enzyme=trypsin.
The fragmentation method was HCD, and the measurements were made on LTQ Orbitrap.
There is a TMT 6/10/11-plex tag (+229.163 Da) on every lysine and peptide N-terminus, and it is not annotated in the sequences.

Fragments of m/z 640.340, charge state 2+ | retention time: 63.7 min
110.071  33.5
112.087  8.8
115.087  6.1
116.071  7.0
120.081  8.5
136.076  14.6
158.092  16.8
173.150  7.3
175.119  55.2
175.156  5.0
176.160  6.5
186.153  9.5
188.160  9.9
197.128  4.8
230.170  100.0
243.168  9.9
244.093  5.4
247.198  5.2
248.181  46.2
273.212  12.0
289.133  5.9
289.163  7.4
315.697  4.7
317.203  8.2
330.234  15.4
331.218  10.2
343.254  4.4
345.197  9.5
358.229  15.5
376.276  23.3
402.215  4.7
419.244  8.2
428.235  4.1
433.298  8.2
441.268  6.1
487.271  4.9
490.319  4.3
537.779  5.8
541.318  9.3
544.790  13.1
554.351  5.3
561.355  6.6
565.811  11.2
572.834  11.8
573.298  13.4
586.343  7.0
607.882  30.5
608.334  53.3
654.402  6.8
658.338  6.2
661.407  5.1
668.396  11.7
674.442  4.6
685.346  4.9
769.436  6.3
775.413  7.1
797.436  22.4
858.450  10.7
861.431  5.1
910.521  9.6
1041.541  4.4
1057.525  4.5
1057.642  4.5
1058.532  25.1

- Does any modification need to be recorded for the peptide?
  Yes, the peptide has oxidation on M2.

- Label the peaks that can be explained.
  y1 (175.12) | y3 (419.24) | y6 (775.41) | b1 (358.23) | b5 (861.43) | y1-NH3 (158.09) | y2-NH3 (289.13) | y3-NH3 (402.22) | y7-CH4SO (858.45) | b2-CH4SO (441.27) | b3-CH4SO (554.35) | b4-CH4SO (668.40) | b5-CH4SO (797.44) | b6-CH4SO (910.52) | a1 (330.23) | imm. R-NH3 (112.09) | tag ion (230.17)

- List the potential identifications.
  QM[+15.9949]LNELMR
ID confidence: probable

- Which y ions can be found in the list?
  y1, y3 and y6.

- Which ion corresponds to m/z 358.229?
  mz=358.229; ion=b1; description=the first residue (Q), charge 1+